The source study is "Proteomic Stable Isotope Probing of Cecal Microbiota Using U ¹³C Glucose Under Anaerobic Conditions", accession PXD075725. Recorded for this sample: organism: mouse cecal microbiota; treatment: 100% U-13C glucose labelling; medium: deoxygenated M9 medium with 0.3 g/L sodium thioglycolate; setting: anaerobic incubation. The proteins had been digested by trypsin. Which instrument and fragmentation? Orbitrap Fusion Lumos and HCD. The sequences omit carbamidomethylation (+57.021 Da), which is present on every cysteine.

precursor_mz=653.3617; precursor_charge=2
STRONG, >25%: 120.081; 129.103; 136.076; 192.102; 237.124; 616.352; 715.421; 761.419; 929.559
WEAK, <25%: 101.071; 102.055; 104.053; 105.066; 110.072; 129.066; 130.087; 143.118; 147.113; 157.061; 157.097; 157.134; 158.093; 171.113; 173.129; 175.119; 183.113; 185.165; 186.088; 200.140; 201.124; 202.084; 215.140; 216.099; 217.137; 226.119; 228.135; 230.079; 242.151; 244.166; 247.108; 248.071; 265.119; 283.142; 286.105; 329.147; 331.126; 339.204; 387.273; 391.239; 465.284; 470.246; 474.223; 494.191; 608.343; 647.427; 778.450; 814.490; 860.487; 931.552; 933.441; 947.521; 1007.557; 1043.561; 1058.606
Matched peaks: 147.113 (y1) | 608.343 (y5) | 778.450 (y7) | 1007.557 (y9) | 157.097 (b2) | 228.135 (b3) | 130.087 (y1-NH3) | 761.419 (y7-NH3) | 129.103 (a2) | 200.140 (a3) | 242.151 (GLA internal) | 101.071 (imm(Q)) | 136.076 (imm(Y))
Likeliest peptide: VGAATQGLANYLK
Probability correct: 99%
Other contenders: none
Molecular formula: C58H96N16O18
Monoisotopic mass: 1304.7089 Da
Intensity explained: 26%
Neutral mass: 1304.709 Da